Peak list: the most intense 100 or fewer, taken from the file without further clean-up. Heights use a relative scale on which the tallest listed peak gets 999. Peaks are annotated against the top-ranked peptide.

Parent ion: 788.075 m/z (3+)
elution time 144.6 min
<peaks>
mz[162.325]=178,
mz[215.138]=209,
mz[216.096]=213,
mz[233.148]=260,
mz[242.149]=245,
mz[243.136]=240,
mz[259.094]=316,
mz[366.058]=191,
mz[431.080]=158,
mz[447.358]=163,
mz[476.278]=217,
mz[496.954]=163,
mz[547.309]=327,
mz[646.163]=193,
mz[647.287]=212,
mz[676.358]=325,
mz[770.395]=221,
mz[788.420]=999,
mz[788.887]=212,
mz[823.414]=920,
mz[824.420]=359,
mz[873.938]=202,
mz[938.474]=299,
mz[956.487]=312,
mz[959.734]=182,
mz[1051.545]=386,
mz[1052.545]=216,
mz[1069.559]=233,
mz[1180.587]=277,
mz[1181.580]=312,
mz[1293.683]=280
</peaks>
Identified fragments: y7+ (823.414) | y9+ (1051.545) | y7+ iso1 (824.420) | y5+ (547.309) | y6+ (676.358) | int. EE (259.094) | b8+ (956.487) | y10+ iso1 (1181.580) | b8-H2O+ (938.474) | y11+ (1293.683) | y10+ (1180.587) | b2+ (242.149) | int. IE (243.136) | b9+ (1069.559) | b6+ (770.395) | y4+ (476.278) | y9+ iso1 (1052.545)
Candidate peptides:
#1 LQWENVSVIIEEVFEATDIK, 0.99
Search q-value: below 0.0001; Protein: ADP-ribose glycohydrolase OARD1 (Oard1, A0A9J7H7D7); Protein positions: 139-158; Organism: Cricetulus griseus; Residues the ladder does not order: L1-Q2, W3-V6, S7-V8, E12-V13, T17-K20

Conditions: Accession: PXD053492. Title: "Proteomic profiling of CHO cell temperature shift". The sample under study is from Cricetulus griseus. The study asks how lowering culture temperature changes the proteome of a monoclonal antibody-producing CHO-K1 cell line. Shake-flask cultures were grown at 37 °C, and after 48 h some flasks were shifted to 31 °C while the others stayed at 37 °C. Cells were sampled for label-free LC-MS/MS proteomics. Recorded for this sample: strain: CHO-K1 (monoclonal antibody producing); material: cells; medium: SFM-II; treatment: 37 °C (no shift). Protein digestion was performed with trypsin. Spectra were acquired by HCD fragmentation; the instrument was Orbitrap Eclipse.